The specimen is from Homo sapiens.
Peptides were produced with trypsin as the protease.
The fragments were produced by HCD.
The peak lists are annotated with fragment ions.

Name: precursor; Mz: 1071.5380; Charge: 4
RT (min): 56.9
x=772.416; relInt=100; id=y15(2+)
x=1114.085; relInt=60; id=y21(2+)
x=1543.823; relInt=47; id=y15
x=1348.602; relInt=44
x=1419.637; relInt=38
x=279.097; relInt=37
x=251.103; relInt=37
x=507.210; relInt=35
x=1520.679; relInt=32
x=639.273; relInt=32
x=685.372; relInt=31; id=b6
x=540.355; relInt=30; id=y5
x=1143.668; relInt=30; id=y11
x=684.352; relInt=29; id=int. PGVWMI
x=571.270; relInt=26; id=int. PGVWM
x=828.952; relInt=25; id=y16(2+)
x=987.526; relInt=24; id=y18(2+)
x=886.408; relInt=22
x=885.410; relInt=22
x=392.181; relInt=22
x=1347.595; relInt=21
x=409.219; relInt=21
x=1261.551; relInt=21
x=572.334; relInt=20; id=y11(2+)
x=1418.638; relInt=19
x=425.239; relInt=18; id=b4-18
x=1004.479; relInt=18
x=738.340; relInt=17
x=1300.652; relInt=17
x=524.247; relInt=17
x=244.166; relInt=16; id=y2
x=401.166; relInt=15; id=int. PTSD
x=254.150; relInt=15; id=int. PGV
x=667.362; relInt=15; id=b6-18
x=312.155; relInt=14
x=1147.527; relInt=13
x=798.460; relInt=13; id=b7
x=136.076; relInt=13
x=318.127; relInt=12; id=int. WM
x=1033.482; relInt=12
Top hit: LDLTLEIQTVGEQEN(deam)GDEAPGVWMIPTSDPAANLHPAKPK
Confidence: doubtful, 30%
Not ruled out: LDLTLEIQTVGEQENGDEAPGVWMIPTSDPAANLHPAKPK via the M+1 peak - doubtful, 20%; something else - tentative, 50%
Observed mass: 4282.123 Da